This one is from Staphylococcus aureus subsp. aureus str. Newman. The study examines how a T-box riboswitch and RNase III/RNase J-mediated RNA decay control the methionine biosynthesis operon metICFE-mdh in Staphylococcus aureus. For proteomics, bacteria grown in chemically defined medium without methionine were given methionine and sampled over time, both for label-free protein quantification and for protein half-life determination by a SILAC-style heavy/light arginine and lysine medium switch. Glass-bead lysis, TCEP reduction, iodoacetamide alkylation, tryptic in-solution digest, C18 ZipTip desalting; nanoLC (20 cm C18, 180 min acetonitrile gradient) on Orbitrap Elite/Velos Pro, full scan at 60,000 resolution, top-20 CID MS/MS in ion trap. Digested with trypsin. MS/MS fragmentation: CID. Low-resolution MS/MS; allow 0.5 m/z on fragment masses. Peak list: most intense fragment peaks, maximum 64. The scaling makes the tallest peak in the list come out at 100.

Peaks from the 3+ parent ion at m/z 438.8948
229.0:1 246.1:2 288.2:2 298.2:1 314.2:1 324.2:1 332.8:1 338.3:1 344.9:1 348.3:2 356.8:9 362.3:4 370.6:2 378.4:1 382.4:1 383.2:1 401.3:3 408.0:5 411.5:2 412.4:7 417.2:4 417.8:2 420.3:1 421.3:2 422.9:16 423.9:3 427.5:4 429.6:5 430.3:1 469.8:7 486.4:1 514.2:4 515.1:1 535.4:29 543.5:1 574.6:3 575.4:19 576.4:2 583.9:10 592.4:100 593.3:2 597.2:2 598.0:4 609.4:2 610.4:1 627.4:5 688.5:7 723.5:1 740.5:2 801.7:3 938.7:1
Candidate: MNMHILYNLR[Label:13C(6)15N(4)]
Est. probability: 0.99
Molecular formula: C51[13C]6H93N13[15N]4O14S2
Monoisotopic mass: 1313.6612 Da
Mass error: +1.0 ppm
Cleavages seen: 7 of 9
Precursor neutral mass: 1313.663 Da
Annotation: 412.4 -> y3; 575.4 -> y4; 288.2 -> y4++; 688.5 -> y5; 801.7 -> y6; 401.3 -> y6++; 469.8 -> y7++; 535.4 -> y8++; 592.4 -> y9++; 246.1 -> b2; 514.2 -> b4; 627.4 -> b5; 740.5 -> b6; 609.4 -> b5-H2O; 515.1 -> b4 isotope; 576.4 -> y4 isotope